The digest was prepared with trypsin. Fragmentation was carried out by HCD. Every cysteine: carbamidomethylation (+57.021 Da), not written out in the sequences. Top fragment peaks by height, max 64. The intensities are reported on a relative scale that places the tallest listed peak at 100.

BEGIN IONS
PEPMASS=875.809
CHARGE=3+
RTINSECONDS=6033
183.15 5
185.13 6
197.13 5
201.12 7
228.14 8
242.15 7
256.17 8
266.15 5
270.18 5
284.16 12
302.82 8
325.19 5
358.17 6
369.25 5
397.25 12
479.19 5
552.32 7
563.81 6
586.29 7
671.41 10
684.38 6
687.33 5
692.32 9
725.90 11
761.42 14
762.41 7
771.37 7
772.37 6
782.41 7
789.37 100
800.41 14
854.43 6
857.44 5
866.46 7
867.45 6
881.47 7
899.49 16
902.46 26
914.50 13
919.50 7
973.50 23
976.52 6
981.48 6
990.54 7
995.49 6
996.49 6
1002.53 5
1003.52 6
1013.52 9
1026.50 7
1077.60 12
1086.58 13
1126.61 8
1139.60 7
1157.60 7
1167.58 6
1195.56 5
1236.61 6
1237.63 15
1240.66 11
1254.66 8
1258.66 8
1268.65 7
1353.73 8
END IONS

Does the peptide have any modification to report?
Modifications to report: none.

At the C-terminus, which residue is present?
Residue: lysine (K).

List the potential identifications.
#1 VGSNDLTLVNLQLTALALPGAENSSK (prob. 99%)

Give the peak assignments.
  789.37 y8
  902.46 y9
  973.50 y10
  899.49 b9
  1237.63 b12-NH3
  800.41 b8
  1086.58 y11
  1240.66 y13-H2O
  1013.52 b10
  692.32 y7
  1254.66 b12
  1258.66 y13
  1353.73 y14-H2O
  256.17 int ALA
  1126.61 b11
  228.14 int NL
  881.47 b9-H2O
  1139.60 y12-H2O
  771.37 y8-H2O
  1157.60 y12
  242.15 int LQ
  782.41 b8-H2O
  586.29 b6
  996.49 b10-NH3
  185.13 int AL
  358.17 b4
  687.33 b7
  369.25 int ALAL

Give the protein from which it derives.
Endonuclease/exonuclease/phosphatase family domain-containing protein 1 (Eepd1, Q3TGW2), residues 393 to 418.

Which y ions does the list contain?
y7, y8, y9, y10, y11, y12 and y13.